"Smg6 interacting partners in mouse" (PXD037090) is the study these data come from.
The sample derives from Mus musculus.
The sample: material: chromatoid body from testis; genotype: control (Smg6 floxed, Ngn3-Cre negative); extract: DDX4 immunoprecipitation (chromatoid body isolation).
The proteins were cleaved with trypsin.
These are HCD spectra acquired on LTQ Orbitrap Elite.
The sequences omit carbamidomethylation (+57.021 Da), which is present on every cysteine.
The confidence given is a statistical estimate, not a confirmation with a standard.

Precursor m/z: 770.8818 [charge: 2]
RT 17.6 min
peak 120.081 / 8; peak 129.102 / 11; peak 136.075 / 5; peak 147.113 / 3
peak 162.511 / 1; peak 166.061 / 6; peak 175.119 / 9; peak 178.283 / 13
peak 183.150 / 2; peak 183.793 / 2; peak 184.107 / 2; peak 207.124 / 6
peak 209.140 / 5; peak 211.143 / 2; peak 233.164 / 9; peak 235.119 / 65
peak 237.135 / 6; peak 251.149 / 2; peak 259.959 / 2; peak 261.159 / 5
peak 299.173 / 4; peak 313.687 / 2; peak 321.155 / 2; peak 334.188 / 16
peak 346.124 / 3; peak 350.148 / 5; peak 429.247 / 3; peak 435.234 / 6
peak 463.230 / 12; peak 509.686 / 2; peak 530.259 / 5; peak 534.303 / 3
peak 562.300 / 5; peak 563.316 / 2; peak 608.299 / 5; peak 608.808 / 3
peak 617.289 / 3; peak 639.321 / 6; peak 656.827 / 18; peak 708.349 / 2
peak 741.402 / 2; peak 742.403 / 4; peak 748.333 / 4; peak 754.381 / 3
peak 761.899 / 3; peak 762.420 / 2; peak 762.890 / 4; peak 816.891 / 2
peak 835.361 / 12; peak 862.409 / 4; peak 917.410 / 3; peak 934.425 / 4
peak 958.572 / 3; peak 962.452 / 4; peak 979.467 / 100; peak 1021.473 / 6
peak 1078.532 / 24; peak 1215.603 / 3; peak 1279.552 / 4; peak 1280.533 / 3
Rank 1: IDPHVPNEMLYGR, 99%
Theoretical neutral mass: 1539.7504 Da | Precursor error: -0.9 ppm | Share of listed intensity explained: 65% | Bonds covered: 6 of 12 | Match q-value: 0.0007 | Organism: Mus musculus
Peak annotations: 175.12 (y1), 639.32 (y5), 979.47 (y8), 1078.53 (y9), 1215.60 (y10), 608.30 (y10²⁺), 656.83 (y11²⁺), 463.23 (b4), 562.30 (b5), 962.45 (y8-NH3), 435.23 (a4), 534.30 (a5), 207.12 (int(PH-CO)), 209.14 (int(HV-CO)), 235.12 (int(PH)), 237.14 (int(HV)), 334.19 (int(PHV)), 350.15 (int(DPH)), 136.08 (imm Y)
Likely interfering peptide: FLEESVSMSPEER/2 at m/z 770.35, with 261.16 (b2), 530.26 (y4), 617.29 (y5), 748.33 (y6), 835.36 (y7), 934.43 (y8), 1279.55 (y11)